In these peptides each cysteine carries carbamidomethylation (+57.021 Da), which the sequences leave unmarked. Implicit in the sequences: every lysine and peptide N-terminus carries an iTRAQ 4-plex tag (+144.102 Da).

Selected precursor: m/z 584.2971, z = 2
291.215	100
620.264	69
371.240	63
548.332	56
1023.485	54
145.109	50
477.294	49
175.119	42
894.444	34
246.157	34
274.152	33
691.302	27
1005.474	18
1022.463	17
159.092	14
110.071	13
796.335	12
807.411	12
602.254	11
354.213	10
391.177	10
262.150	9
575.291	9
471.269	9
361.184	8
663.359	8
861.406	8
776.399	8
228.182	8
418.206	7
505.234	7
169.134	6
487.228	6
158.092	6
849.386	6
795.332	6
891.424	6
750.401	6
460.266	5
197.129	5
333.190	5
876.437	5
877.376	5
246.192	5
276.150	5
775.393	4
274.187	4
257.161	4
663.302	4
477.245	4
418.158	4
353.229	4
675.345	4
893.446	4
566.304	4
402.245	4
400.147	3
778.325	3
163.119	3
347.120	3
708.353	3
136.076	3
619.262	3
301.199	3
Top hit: ESGSDAWK (0.99)
Monoisotopic mass: 1166.5811 Da
Mass error: -1.3 ppm
Backbone bonds with an ion: 7 of 7
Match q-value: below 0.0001
Source protein: Alpha-aminoadipic semialdehyde dehydrogenase (Aldh7a1, Q9DBF1)
Protein positions: 507-514
Species: Mus musculus
Annotated peaks:
- 145.109: tag ion
- 159.092: immonium W
- 246.157: a1
- 274.152: b1
- 274.187: y1-NH3
- 291.215: y1
- 333.190: a2
- 347.120: SGSD internal
- 361.184: b2
- 418.206: b3
- 460.266: y2-NH3
- 477.245: a4
- 477.294: y2
- 487.228: b4-H2O
- 505.234: b4
- 548.332: y3
- 575.291: parent-H2O 2+
- 602.254: b5-H2O
- 620.264: b5
- 663.302: a6
- 663.359: y4
- 691.302: b6
- 807.411: y6
- 849.386: a7
- 876.437: y7-H2O
- 877.376: b7
- 894.444: y7

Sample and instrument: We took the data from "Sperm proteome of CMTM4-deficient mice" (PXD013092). Taxonomy: Mus musculus. The sample: material: sperm; itraq mix: Cmtm4 knockout and wild type. Proteins were proteolysed with trypsin. The measurements were made on Q Exactive.